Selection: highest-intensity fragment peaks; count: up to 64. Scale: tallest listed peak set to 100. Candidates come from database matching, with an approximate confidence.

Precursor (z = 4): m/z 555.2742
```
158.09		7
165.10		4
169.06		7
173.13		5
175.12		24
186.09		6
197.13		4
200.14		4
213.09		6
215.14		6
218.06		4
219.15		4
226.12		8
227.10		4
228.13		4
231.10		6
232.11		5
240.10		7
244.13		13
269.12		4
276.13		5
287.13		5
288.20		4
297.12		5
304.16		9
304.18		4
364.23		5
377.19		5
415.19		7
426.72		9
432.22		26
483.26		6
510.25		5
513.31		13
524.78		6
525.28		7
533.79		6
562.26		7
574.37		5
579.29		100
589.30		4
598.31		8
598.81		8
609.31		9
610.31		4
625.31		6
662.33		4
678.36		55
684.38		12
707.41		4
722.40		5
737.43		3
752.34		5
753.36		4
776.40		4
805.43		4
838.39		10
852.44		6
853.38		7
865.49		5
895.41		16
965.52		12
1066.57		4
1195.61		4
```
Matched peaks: 175.12 is y1 +R; 304.16 is y2 +E; 432.22 is y3 +Q; 579.29 is y4 +F; 678.36 is y5 +V; 838.39 is y6 +C(cam); 895.41 is y7 +G; 244.13 is b2 +KD; 625.31 is b5 +PFH; 753.36 is b6 +Q; 377.19 is b6(2+); 426.72 is b7(2+) +V; 965.52 is b8 +L; 483.26 is b8(2+); 1066.57 is b9 +T; 533.79 is b9(2+); 1195.61 is b10 +E; 598.31 is b10(2+); 662.33 is b11(2+) +Q; 158.09 is y1-17; 287.13 is y2-17; 415.19 is y3-17; 562.26 is y4-17; 226.12 is b2-18; 227.10 is b2-17; 524.78 is b9-18(2+); 589.30 is b10-18(2+); 186.09 is internal QG; 197.13 is internal LT-18; 200.14 is internal QV-28; 213.09 is internal DP; 215.14 is internal LT; 218.06 is internal GC(cam); 228.13 is internal QV; 231.10 is internal TE; 276.13 is internal FQ; 510.25 is internal PFHQ; 609.31 is internal PFHQV; 722.40 is internal PFHQVL; 525.28 is b9-18(2+) isotope; 598.81 is b10(2+) isotope
Possible identities:
  KDPFHQVLTEQGC(cam)VFQER, 99%
Formula: C97H148N28O30S
Calculated mass: 2217.0637 Da
Error: +1.8 ppm
Share of listed intensity explained: 78%
Protein match: Sarcosine dehydrogenase, mitochondrial (sardh, A0A8C4IHZ6)
Order taken from the database: K1-D2, P3-H5

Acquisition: The sample originates from Dicentrarchus labrax. Experimental condition: material: liver; time: 85 days of feeding. The digest was prepared with trypsin. The data come from Q Exactive.